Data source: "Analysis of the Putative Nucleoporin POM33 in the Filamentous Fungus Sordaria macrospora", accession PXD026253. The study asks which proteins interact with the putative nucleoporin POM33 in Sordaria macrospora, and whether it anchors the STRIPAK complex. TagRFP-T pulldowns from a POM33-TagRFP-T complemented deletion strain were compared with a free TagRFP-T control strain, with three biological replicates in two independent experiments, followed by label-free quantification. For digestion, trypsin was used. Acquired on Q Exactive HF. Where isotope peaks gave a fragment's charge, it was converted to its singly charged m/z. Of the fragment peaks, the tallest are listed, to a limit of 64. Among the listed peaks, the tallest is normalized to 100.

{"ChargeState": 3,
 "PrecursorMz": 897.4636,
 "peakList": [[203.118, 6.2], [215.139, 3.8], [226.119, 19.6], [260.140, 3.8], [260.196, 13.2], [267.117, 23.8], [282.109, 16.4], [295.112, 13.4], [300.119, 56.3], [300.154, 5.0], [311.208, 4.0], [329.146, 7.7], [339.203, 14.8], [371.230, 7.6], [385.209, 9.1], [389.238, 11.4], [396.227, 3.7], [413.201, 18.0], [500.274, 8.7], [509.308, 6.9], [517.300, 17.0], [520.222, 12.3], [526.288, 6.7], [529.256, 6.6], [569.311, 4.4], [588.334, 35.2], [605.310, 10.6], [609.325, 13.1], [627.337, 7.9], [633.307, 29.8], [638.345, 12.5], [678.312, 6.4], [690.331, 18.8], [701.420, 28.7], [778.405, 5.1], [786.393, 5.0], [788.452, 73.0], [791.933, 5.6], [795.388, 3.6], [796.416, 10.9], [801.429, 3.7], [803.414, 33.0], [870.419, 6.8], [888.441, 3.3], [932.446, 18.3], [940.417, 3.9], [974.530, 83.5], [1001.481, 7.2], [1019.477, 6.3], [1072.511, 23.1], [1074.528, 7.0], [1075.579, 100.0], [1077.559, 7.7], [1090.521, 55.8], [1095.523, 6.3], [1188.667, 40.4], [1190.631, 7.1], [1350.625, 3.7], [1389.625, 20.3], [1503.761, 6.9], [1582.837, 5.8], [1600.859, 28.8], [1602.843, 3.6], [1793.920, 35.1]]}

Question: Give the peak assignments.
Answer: 260.196 -> y2, 389.238 -> y3, 517.300 -> y4, 588.334 -> y5, 701.420 -> y6, 788.452 -> y7, 974.530 -> y8, 1075.579 -> y9, 1188.667 -> y10, 1600.859 -> y14, 295.112 -> b2, 520.222 -> b4, 633.307 -> b5, 690.331 -> b6, 803.414 -> b7, 932.446 -> b8, 1019.477 -> b9, 1090.521 -> b10, 1389.625 -> b13, 371.230 -> y3-H2O, 500.274 -> y4-NH3, 1582.837 -> y14-H2O, 791.933 -> y14-H2O++, 1077.559 -> y20-NH3++, 569.311 -> b5-CH4SO, 786.393 -> b7-NH3, 1001.481 -> b9-H2O, 1072.511 -> b10-H2O, 267.117 -> a2, 605.310 -> a5, 215.139 -> int(LT), 226.119 -> int(PQ), 282.109 -> int(PSD-H2O), 300.119 -> int(PSD), 300.154 -> int(GIE), 329.146 -> int(AQE), 339.203 -> int(PQI), 396.227 -> int(PQIG), 413.201 -> int(PSDL), 509.308 -> int(PQIGI), 526.288 -> int(PSDLL), 627.337 -> int(PSDLLT)

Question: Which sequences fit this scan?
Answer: M(ox)FPQIGIESAPSDLLTWSLAQEIK
P(correct): 99%
Could also be: none in contention

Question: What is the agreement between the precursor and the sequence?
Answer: Calculated m/z: 897.4630; error: +0.6 ppm.

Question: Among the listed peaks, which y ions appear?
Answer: y2, y3, y4, y5, y6, y7, y8, y9, y10 and y14.

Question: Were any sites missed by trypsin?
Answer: Missed cleavages: none.